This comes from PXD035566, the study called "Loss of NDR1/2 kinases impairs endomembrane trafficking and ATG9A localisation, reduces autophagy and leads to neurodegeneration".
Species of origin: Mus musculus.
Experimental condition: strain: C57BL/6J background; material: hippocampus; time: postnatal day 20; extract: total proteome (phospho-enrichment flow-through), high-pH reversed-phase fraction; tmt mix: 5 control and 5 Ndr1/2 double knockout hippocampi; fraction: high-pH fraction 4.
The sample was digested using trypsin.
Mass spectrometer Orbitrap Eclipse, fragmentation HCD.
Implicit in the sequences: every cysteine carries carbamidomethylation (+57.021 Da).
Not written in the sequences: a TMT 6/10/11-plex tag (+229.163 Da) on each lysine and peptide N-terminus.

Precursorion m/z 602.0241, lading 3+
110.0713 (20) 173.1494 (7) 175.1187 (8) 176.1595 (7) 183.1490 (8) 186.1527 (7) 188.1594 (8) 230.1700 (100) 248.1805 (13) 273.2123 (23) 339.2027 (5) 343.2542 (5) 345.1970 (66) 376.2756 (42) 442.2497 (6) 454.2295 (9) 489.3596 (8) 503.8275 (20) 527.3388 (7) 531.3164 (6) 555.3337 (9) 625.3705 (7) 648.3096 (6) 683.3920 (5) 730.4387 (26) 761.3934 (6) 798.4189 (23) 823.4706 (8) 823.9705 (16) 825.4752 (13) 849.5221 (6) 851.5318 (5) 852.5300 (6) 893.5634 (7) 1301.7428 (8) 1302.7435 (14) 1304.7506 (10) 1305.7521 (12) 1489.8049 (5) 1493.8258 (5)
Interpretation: DPLQDICKK
Match confidence: high
Also possible: none found
Modifications: only the fixed ones | Chemical formula: C71[13C]12H141N16[15N]3O22S | Mass error: -1.6 ppm | From protein: Glucose 1,6-bisphosphate synthase (Pgm2l1, Q8CAA7) | Location: 230-238 | Species: Mus musculus
Fragment ions:
230.1700 → whole tag
339.2027 → internal PLQ
345.1970 → b(1)
376.2756 → y(1)
442.2497 → b(2)
454.2295 → internal PLQD
503.8275 → y(4)^2+
527.3388 → a(3)
555.3337 → b(3)
625.3705 → y(6)^2+
683.3920 → b(4)
730.4387 → y(8)^2+
798.4189 → b(5)
893.5634 → y(3)